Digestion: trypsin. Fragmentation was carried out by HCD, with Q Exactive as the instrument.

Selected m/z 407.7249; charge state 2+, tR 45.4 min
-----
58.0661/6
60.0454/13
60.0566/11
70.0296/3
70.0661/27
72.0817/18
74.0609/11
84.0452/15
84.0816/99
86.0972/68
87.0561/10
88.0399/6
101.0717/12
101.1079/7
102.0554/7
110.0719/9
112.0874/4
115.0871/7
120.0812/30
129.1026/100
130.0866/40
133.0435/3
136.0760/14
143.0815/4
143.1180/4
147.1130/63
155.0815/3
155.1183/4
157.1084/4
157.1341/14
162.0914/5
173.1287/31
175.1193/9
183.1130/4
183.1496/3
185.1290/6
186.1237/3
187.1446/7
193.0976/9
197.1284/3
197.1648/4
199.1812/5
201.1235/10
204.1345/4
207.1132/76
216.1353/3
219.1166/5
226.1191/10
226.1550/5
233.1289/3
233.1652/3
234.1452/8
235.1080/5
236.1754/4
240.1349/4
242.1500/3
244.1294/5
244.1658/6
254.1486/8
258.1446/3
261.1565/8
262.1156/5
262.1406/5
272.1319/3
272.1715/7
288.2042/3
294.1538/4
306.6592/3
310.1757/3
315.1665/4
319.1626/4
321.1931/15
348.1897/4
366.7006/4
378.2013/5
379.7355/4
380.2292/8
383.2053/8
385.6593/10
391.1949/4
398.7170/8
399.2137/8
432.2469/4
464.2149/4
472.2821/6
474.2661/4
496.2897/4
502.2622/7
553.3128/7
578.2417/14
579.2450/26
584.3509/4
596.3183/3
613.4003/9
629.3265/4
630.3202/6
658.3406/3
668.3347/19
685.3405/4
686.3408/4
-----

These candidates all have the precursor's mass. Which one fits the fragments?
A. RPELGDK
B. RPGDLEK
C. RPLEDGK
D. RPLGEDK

RPELGDK, choice A. Count the b and y ions that match: 9 for A, 3 for B, 6 for C and 5 for D.

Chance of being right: 98%
Explained peaks:
* 129.1026 = y1-H2O
* 84.0816 = imm(K-NH3)
* 86.0972 = imm(L/I)
* 147.1130 = y1
* 130.0866 = y1-NH3
* 70.0661 = imm(P)
* 668.3347 = b6
* 84.0452 = imm(E-H2O)
* 383.2053 = b3
* 398.7170 = prec-H2O++
* 399.2137 = prec-NH3++
* 102.0554 = imm(E)
* 101.1079 = imm(K)
* 553.3128 = b5
* 88.0399 = imm(D)
* 244.1294 = y2-H2O
* 262.1406 = y2
* 240.1349 = b4-NH3++
* 496.2897 = b4
* 112.0874 = imm(R-NH3)
* 432.2469 = y4
* 319.1626 = y3
* 658.3406 = y6